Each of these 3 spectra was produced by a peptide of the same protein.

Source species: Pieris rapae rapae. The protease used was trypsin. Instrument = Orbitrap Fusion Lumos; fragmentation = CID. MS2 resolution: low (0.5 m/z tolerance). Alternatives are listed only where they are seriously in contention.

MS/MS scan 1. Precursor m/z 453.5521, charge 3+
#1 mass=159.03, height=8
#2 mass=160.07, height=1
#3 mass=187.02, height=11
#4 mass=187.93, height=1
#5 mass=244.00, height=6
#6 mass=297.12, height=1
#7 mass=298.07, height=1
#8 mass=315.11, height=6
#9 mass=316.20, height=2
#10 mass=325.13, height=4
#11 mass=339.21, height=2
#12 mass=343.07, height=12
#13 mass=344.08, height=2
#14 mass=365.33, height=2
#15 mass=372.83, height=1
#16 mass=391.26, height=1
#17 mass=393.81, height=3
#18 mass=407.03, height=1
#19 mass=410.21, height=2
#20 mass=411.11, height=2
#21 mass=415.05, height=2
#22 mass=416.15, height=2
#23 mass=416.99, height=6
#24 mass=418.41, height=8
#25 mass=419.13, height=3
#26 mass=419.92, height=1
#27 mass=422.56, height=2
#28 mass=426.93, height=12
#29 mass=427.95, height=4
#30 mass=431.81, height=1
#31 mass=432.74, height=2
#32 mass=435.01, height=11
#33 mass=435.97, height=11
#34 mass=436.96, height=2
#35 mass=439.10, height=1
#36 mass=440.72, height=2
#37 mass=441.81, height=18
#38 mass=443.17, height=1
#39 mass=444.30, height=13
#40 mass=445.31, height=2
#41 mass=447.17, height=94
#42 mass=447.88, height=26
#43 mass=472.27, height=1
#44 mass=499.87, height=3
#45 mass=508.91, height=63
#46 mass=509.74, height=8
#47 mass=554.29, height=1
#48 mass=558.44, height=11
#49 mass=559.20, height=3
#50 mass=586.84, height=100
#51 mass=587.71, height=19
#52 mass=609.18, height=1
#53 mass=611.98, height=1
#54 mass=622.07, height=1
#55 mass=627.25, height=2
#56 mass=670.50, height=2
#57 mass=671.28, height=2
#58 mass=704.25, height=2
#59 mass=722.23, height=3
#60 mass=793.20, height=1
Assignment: DAGVETGDRPWR (0.99)
Annotation: 187.02: b2; 244.00: b3; 325.13: b4-H2O; 343.07: b4; 393.81: y6++; 444.30: y7++; 447.88: prec-H2O+++; 508.91: y8++; 558.44: y9++; 586.84: y10++

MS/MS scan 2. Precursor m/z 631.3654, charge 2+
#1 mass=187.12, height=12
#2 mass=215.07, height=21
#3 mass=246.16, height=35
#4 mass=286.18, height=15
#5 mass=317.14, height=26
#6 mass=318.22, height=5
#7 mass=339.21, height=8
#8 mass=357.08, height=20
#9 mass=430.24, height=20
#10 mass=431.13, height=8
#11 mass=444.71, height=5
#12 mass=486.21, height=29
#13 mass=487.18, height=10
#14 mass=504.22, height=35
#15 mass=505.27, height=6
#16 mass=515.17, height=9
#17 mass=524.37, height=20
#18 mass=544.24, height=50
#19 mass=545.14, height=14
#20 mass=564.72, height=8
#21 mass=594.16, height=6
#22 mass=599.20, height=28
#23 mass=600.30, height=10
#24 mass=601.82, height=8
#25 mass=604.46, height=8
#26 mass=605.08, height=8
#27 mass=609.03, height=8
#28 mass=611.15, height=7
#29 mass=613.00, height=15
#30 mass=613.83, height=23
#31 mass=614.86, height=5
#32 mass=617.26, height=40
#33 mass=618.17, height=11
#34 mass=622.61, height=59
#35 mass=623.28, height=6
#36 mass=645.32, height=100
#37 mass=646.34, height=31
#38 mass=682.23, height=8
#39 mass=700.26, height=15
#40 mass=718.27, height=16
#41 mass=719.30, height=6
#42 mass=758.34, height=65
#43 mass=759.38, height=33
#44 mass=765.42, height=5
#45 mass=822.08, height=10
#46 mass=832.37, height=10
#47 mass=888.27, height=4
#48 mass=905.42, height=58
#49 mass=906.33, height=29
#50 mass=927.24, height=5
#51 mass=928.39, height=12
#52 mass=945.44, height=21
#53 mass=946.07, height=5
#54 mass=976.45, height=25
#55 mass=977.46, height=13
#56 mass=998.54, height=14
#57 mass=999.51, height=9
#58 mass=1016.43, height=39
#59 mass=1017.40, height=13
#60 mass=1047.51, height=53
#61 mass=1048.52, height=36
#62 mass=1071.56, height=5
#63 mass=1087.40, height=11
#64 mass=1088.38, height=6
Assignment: TLAAFLTNLAAR (0.99)
Annotation: 187.12: a2; 215.07: b2; 246.16: y2; 286.18: b3; 317.14: y3; 339.21: b4-H2O; 357.08: b4; 430.24: y4; 431.13: y4 M+1; 486.21: b5-H2O; 487.18: b5-H2O M+1; 504.22: b5; 505.27: b5 M+1; 524.37: y10++; 544.24: y5; 545.14: y5 M+1; 599.20: b6-H2O; 600.30: b6-H2O M+1; 617.26: b6; 618.17: b6 M+1; 622.61: prec-H2O++; 645.32: y6; 646.34: y6 M+1; 700.26: b7-H2O; 718.27: b7; 719.30: b7 M+1; 758.34: y7; 759.38: y7 M+1; 832.37: b8; 905.42: y8; 906.33: y8 M+1; 928.39: b9-NH3; 945.44: b9; 976.45: y9; 977.46: y9 M+1; 998.54: b10-H2O; 1016.43: b10; 1017.40: b10 M+1; 1047.51: y10; 1048.52: y10 M+1; 1087.40: b11; 1088.38: b11 M+1

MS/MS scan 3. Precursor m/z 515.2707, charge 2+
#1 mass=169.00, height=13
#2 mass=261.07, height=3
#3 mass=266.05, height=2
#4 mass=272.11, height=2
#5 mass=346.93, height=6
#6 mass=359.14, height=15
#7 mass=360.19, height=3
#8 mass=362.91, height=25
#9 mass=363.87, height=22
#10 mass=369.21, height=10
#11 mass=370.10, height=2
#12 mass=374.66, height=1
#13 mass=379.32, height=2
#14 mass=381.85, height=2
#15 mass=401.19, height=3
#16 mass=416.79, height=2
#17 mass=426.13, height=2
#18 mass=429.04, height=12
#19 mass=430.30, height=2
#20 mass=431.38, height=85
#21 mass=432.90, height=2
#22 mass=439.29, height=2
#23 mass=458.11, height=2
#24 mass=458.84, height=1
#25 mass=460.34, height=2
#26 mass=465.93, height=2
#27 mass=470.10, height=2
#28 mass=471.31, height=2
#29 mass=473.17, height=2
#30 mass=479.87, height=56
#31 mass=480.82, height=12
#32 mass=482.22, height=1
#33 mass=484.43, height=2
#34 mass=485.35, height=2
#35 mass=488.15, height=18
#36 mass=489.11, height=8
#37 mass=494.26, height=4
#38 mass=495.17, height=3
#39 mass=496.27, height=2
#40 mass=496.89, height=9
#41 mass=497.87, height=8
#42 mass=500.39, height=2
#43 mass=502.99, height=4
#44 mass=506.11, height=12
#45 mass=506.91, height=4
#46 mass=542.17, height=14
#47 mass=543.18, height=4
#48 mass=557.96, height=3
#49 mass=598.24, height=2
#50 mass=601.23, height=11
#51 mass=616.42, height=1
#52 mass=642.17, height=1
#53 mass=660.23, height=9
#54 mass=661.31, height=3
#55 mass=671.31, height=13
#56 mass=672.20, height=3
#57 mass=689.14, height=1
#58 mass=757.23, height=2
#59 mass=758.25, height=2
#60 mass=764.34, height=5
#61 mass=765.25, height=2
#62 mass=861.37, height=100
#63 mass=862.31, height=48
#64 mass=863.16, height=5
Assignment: APPYLEPSR (0.99)
Annotation: 169.00: b2; 266.05: b3; 359.14: y3; 360.19: y3 M+1; 401.19: a4; 429.04: b4; 431.38: y7++; 470.10: y4-H2O; 479.87: y8++; 488.15: y4; 489.11: y4 M+1; 506.11: prec-H2O++; 542.17: b5; 543.18: b5 M+1; 601.23: y5; 671.31: b6; 672.20: b6 M+1; 764.34: y6; 765.25: y6 M+1; 861.37: y7; 862.31: y7 M+1

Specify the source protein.
Cytosol aminopeptidase (A0A220K8P1).

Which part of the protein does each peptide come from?
DAGVETGDRPWR (350-361), APPYLEPSR (421-429), TLAAFLTNLAAR (437-448).

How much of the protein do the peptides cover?
They account for 33 of the protein's 455 residues (7%).